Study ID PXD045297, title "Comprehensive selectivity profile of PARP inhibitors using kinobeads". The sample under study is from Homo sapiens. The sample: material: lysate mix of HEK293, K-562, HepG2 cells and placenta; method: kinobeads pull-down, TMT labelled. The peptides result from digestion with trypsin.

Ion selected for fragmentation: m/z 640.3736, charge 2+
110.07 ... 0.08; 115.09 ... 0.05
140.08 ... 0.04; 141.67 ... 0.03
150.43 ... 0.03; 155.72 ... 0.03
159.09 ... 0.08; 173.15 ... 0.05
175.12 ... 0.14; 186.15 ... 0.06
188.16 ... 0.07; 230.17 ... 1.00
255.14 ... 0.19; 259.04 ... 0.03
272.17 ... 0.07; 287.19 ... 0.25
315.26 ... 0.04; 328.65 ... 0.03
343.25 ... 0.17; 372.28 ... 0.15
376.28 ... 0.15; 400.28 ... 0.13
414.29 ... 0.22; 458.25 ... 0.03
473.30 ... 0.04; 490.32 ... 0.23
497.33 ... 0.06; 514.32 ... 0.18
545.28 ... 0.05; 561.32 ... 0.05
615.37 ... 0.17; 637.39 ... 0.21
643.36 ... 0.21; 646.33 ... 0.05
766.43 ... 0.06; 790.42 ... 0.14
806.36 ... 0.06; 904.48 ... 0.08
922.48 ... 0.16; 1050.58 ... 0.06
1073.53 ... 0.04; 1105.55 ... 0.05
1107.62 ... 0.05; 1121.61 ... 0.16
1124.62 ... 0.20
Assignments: 376.28 is y1 +K[TMT6plex] | 490.32 is y2 +N | 637.39 is y3 +F | 766.43 is y4 +E | 287.19 is b1 +[TMT6plex]-G | 400.28 is b2 +L | 514.32 is b3 +N | 643.36 is b4 +E | 790.42 is b5 +F | 904.48 is b6 +N | 473.30 is y2-NH3 | 372.28 is a2 | 615.37 is a4 | 230.17 is whole tag
Best match: [TMT6plex]-GLNEFNK[TMT6plex] (confidence 0.99)
Modified residues: a TMT 6/10/11-plex tag on the N-terminus and a TMT 6/10/11-plex tag on K7
Formula: C52[13C]8H96N12[15N]2O16
Monoisotopic mass: 1278.7338 Da
Precursor mass error: -0.9 ppm
Bonds covered: 6 of 6
Measured neutral mass: 1278.733 Da
Specificity: one end was not made by the enzyme
Order not fixed by the main ion series: none